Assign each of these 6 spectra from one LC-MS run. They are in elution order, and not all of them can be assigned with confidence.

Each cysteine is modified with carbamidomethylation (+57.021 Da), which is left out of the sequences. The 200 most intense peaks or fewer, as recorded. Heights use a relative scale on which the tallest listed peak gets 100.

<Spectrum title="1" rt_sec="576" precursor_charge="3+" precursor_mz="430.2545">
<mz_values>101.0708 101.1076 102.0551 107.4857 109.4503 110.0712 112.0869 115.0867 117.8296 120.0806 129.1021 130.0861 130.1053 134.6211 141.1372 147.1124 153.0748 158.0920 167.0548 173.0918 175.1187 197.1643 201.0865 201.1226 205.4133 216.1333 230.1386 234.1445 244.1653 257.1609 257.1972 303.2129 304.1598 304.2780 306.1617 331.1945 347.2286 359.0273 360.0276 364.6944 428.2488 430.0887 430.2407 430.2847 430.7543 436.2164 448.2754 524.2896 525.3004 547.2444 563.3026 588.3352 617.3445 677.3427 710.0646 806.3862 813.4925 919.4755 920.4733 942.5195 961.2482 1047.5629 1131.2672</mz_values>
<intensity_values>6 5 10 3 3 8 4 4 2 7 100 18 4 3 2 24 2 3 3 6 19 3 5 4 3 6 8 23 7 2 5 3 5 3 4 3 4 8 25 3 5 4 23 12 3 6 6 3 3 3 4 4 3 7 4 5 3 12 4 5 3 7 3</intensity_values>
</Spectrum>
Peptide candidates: {"IKKLENDTISK": 0.99}
Calculated mass: 1287.7398 Da
Source protein: Coiled-coil domain-containing protein 6 (CCDC6, Q16204)
Location: 178-188
Organism: Homo sapiens
Labelled peaks: 101.1076 -> K immonium, 102.0551 -> E immonium, 129.1021 -> y1-H2O+, 130.0861 -> y1-NH3+, 130.1053 -> y1-H2O+ 13C, 147.1124 -> y1+, 216.1333 -> y2-H2O+, 234.1445 -> y2+, 347.2286 -> y3+, 448.2754 -> y4+, 524.2896 -> y9++, 563.3026 -> y5+, 588.3352 -> y10++, 677.3427 -> y6+, 806.3862 -> y7+, 919.4755 -> y8+, 920.4733 -> y8+ 13C, 942.5195 -> b8+, 1047.5629 -> y9+

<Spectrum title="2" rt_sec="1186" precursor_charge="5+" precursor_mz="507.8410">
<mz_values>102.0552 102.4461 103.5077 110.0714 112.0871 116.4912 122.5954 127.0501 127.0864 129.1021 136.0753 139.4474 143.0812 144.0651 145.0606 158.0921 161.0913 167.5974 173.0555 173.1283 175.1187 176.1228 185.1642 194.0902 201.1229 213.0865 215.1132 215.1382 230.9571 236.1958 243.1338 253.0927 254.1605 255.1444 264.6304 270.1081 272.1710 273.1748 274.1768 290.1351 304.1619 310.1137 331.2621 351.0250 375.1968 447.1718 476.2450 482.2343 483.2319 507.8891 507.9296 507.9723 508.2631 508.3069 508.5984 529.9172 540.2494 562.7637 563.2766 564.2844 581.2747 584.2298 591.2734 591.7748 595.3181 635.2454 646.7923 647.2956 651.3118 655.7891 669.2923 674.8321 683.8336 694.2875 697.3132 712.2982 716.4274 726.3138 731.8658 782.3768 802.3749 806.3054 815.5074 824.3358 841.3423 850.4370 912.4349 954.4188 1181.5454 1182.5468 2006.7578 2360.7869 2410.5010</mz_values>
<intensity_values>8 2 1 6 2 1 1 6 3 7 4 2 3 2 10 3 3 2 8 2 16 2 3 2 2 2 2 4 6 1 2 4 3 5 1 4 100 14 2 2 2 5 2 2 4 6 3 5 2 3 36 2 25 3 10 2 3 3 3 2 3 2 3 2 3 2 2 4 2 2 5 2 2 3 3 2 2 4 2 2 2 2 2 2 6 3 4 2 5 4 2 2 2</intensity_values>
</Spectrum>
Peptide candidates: {"DGGGRGPDELEGPDSKLHHGHDPR": 0.90}
Calculated mass: 2534.1647 Da
Source protein: Protein PRRC2A (PRRC2A, P48634)
Location: 209-232
Organism: Homo sapiens
Labelled peaks: 102.0552 -> E immonium, 110.0714 -> H immonium, 112.0871 -> R-NH3 immonium, 145.0606 -> a2+, 158.0921 -> y1-NH3+, 173.0555 -> b2+, 175.1187 -> y1+, 176.1228 -> y1+ 13C, 213.0865 -> PD internal, 215.1382 -> EL-CO internal, 243.1338 -> EL internal, 253.0927 -> HD internal, 254.1605 -> y2-H2O+, 255.1444 -> y2-NH3+, 270.1081 -> GPD internal, 272.1710 -> y2+, 273.1748 -> y2+ 13C, 274.1768 -> y2+ 13C2, 290.1351 -> b7-H2O++, 310.1137 -> GHD internal, 447.1718 -> HGHD internal, 581.2747 -> y5+, 694.2875 -> b8-H2O+, 712.2982 -> b8+, 782.3768 -> y14-H2O++, 841.3423 -> b9+, 912.4349 -> y16++, 954.4188 -> b10+

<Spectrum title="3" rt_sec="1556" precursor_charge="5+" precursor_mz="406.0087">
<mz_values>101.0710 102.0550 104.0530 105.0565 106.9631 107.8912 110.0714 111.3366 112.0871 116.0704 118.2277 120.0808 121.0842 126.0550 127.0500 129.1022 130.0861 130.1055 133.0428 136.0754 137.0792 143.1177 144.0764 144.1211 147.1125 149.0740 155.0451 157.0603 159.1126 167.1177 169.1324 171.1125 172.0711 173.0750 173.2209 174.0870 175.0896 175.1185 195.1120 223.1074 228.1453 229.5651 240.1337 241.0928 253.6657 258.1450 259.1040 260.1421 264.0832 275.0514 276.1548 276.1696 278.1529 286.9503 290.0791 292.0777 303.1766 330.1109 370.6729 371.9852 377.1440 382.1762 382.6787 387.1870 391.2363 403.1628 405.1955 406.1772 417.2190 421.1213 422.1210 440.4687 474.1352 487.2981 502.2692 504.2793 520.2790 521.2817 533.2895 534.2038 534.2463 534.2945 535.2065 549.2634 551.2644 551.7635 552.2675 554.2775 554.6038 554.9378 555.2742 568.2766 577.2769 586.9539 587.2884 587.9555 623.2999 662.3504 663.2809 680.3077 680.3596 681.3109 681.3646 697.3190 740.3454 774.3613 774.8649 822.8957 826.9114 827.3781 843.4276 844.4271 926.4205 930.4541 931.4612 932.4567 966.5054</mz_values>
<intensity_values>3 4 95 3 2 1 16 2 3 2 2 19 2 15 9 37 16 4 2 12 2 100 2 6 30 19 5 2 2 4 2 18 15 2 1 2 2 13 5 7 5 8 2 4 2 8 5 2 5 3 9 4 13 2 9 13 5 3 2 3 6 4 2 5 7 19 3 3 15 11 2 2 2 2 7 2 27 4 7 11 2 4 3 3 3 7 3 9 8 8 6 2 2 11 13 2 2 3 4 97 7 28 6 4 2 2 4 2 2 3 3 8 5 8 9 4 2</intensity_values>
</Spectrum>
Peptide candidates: {"GLPPPPRGGRDWGEHNQR": 0.99}
Calculated mass: 2025.0041 Da
Source protein: Scaffold attachment factor B2 (SAFB2, Q14151)
Location: 836-853
Organism: Homo sapiens
Labelled peaks: 101.0710 -> Q immonium, 102.0550 -> E immonium, 110.0714 -> H immonium, 112.0871 -> R-NH3 immonium, 143.1177 -> a2+, 144.1211 -> a2+ 13C, 171.1125 -> b2+, 175.1185 -> y1+, 303.1766 -> y2+, 370.6729 -> y6++, 371.9852 -> y16^5, 417.2190 -> y3+, 554.2775 -> y4+, 554.6038 -> y14+++, 554.9378 -> y14+++ 13C, 555.2742 -> y14+++ 13C2, 586.9539 -> y15+++, 587.2884 -> y15+++ 13C, 740.3454 -> y6+, 774.3613 -> y13-NH3++, 822.8957 -> y14-NH3++, 926.4205 -> y7+

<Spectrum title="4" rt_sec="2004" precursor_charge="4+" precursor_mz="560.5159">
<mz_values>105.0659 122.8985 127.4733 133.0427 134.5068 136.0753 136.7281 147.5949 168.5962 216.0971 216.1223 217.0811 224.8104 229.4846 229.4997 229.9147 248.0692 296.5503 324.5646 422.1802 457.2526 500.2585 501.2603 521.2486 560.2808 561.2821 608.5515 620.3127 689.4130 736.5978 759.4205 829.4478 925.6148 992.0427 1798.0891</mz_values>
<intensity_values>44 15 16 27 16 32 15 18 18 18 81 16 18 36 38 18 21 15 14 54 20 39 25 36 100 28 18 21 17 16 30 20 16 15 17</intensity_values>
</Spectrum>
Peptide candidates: {"SQSEDLGRKPMESSSVVSCR": 0.60}
Labelled peaks: 133.0427 -> C(cam) immonium, 216.0971 -> b2+, 422.1802 -> y3+, 521.2486 -> y4+, 620.3127 -> y5+

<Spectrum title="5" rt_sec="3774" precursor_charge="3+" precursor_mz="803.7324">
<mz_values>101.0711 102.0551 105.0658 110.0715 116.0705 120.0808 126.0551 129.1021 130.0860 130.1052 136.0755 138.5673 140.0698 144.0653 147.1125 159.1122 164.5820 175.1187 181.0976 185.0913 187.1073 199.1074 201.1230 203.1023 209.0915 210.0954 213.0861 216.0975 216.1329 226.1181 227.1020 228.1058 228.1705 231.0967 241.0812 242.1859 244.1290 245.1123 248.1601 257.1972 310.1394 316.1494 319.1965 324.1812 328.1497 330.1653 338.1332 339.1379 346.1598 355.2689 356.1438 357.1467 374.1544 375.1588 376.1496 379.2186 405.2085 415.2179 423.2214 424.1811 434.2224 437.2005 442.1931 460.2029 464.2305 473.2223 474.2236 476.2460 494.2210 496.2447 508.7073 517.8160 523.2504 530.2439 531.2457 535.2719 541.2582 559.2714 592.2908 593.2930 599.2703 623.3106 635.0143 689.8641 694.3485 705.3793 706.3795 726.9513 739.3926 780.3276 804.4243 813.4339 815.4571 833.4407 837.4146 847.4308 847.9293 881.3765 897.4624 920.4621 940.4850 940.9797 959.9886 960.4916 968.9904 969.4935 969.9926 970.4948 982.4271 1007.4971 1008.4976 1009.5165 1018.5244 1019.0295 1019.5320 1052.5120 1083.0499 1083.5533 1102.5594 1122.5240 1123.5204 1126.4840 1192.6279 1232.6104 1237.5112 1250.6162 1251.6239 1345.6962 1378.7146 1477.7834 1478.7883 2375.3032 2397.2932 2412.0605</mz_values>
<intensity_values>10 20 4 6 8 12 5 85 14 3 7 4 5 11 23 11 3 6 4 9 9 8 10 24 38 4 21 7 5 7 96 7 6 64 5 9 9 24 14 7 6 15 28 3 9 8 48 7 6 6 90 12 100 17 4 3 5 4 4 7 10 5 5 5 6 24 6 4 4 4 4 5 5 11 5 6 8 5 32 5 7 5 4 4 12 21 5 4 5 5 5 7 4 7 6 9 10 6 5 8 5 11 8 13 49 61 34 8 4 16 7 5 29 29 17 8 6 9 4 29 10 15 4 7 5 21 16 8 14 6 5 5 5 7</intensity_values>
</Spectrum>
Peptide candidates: {"(+42.01)-TTEVGSVSEVKKDSSQLGTDATK": 0.90}
Calculated mass: 2408.1918 Da
Source protein: Band 4.1-like protein 2 (EPB41L2, O43491)
Location: 2-24
Organism: Homo sapiens
Labelled peaks: 101.0711 -> Q immonium, 102.0551 -> E immonium, 116.0705 -> a1+, 129.1021 -> y1-H2O+, 130.0860 -> y1-NH3+, 130.1052 -> y1-H2O+ 13C, 144.0653 -> b1+, 147.1125 -> y1+, 159.1122 -> SV-CO internal, 187.1073 -> SV internal, 203.1023 -> TE-CO internal, 213.0861 -> TE-H2O internal, 216.0975 -> SQ internal, 216.1329 -> KD-CO internal, 227.1020 -> b2-H2O+, 228.1058 -> b2-H2O+ 13C, 228.1705 -> VK internal, 231.0967 -> TE internal, 244.1290 -> KD internal, 245.1123 -> b2+, 248.1601 -> y2+, 257.1972 -> KK internal, 316.1494 -> VSE internal, 319.1965 -> y3+, 330.1653 -> TEV internal, 346.1598 -> a3+, 356.1438 -> b3-H2O+, 357.1467 -> b3-H2O+ 13C, 374.1544 -> b3+, 375.1588 -> b3+ 13C, 415.2179 -> VSEV internal, 434.2224 -> y4+, 473.2223 -> b4+, 474.2236 -> b4+ 13C, 530.2439 -> b5+, 531.2457 -> b5+ 13C, 535.2719 -> y5+, 592.2908 -> y6+, 593.2930 -> y6+ 13C, 599.2703 -> b6-H2O+, 689.8641 -> y13++, 705.3793 -> y7+, 706.3795 -> y7+ 13C, 739.3926 -> y14++, 833.4407 -> y8+, 847.4308 -> y16++, 847.9293 -> y16++ 13C, 920.4621 -> y9+, 940.4850 -> y18++, 940.9797 -> y18++ 13C, 959.9886 -> y19-H2O++, 960.4916 -> y19-H2O++ 13C, 968.9904 -> y19++, 969.4935 -> y19++ 13C, 969.9926 -> y19++ 13C2, 970.4948 -> y19++ 13C3, 1007.4971 -> y10+, 1008.4976 -> y10+ 13C, 1009.5165 -> y20-H2O++, 1018.5244 -> y20++, 1019.0295 -> y20++ 13C, 1019.5320 -> y20++ 13C2, 1083.0499 -> y21++, 1083.5533 -> y21++ 13C, 1122.5240 -> y11+, 1123.5204 -> y11+ 13C, 1232.6104 -> y12-H2O+, 1250.6162 -> y12+, 1251.6239 -> y12+ 13C, 1378.7146 -> y13+, 1477.7834 -> y14+, 1478.7883 -> y14+ 13C

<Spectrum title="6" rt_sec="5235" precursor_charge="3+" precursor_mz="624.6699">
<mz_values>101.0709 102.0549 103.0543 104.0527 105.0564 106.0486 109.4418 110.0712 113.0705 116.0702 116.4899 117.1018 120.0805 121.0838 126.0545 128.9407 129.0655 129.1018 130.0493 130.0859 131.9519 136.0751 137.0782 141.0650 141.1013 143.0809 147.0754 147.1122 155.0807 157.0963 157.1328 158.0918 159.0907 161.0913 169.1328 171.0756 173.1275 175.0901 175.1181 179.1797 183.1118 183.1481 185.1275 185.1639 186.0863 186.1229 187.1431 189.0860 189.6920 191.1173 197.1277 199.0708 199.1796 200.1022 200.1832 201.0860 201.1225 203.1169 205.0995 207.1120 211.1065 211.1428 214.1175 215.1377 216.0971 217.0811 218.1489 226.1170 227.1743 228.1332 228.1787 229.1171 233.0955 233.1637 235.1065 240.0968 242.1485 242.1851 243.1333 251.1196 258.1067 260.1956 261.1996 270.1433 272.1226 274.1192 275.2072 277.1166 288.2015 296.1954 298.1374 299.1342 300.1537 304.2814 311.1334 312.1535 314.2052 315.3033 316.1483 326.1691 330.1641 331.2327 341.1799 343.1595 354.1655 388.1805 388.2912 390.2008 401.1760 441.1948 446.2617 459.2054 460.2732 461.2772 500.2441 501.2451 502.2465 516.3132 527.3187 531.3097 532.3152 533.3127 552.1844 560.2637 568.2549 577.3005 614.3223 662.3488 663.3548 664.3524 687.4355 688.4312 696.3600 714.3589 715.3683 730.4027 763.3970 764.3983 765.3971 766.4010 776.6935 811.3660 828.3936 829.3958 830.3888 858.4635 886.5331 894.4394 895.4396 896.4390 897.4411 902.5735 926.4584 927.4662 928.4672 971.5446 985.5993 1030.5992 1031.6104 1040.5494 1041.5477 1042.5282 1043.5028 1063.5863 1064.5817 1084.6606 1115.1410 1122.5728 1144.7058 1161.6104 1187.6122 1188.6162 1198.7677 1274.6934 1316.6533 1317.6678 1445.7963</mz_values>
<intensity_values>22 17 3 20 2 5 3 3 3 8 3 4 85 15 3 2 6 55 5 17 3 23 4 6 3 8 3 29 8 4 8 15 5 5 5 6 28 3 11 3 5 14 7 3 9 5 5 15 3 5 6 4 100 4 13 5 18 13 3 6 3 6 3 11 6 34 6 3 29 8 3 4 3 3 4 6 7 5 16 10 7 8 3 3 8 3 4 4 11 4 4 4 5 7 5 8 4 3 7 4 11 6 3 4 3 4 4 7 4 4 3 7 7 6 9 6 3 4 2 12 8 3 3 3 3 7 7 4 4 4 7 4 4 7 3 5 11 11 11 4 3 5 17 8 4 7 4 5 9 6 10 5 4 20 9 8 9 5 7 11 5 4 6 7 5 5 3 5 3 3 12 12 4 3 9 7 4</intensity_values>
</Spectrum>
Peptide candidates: {"LLSEIEFLVNHMDLAK": 0.99}
Calculated mass: 1870.9863 Da
Source protein: Exocyst complex component 1 (EXOC1, Q9NV70)
Location: 269-284
Organism: Homo sapiens
Labelled peaks: 102.0549 -> E immonium, 104.0527 -> M immonium, 105.0564 -> M immonium 13C, 110.0712 -> H immonium, 120.0805 -> F immonium, 121.0838 -> F immonium 13C, 129.1018 -> y1-H2O+, 130.0859 -> y1-NH3+, 147.1122 -> y1+, 199.1796 -> a2+, 200.1832 -> a2+ 13C, 201.1225 -> y2-NH3+, 218.1489 -> y2+, 227.1743 -> b2+, 228.1787 -> b2+ 13C, 296.1954 -> b3-H2O+, 300.1537 -> DLA internal, 312.1535 -> LSE-H2O internal, 314.2052 -> b3+, 330.1641 -> LSE internal, 331.2327 -> y3+, 390.2008 -> IEF internal, 446.2617 -> y4+, 459.2054 -> SEIE internal, 577.3005 -> y5+, 714.3589 -> y6+, 715.3683 -> y6+ 13C, 811.3660 -> y7-NH3+, 828.3936 -> y7+, 829.3958 -> y7+ 13C, 927.4662 -> y8+, 928.4672 -> y8+ 13C, 1040.5494 -> y9+, 1041.5477 -> y9+ 13C, 1187.6122 -> y10+, 1188.6162 -> y10+ 13C, 1316.6533 -> y11+, 1317.6678 -> y11+ 13C
Probable second peptide in the scan: FMLQDVIDLR, 2+, precursor 625.33. Ions: 175.1181 -> y1+, 288.2015 -> y2+, 516.3132 -> y4+, 730.4027 -> y6+, 858.4635 -> y7+, 971.5446 -> y8+

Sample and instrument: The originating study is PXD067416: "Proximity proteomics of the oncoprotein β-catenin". Sample source (organism): Homo sapiens. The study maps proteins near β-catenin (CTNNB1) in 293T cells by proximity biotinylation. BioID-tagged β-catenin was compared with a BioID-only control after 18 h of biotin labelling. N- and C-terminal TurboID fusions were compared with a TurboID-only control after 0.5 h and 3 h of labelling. The sample: strain: HEK293T; material: cells, streptavidin pull-down of biotinylated proteins; treatment: biotin; dose: 500 µM biotin; time: 3 h biotin labelling; medium: DMEM with 10% fetal bovine serum. For digestion, trypsin was used. The spectra come from LTQ Orbitrap Velos, and fragmentation was by HCD.